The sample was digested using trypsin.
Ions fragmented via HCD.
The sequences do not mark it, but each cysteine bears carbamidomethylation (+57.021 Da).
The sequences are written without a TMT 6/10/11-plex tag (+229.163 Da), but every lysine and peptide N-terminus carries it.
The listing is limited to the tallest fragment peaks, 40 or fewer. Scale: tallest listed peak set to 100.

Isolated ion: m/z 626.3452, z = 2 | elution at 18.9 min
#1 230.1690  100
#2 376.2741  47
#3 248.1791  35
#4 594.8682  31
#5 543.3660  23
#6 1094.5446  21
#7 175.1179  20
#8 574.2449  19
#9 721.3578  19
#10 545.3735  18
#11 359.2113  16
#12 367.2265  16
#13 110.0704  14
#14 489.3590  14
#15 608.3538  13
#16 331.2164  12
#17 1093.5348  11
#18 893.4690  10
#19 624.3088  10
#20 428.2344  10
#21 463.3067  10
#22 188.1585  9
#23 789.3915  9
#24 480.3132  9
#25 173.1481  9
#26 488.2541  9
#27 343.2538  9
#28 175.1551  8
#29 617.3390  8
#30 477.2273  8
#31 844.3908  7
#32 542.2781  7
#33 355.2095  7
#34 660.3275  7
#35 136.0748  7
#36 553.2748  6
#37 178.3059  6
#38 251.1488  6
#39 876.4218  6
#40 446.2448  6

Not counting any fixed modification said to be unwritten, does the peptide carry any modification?
Negative.

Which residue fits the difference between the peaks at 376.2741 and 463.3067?
With a residue mass of 87.0320, serine (S) matches the gap of 87.0326.

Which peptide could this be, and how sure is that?
EEATESK (95%)

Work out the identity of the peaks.
230.1690 -> whole tag; 331.2164 -> a1; 359.2113 -> b1; 376.2741 -> y1; 463.3067 -> y2; 488.2541 -> b2; 617.3390 -> precursor-18(2+); 660.3275 -> b4; 789.3915 -> b5; 876.4218 -> b6; 893.4690 -> y6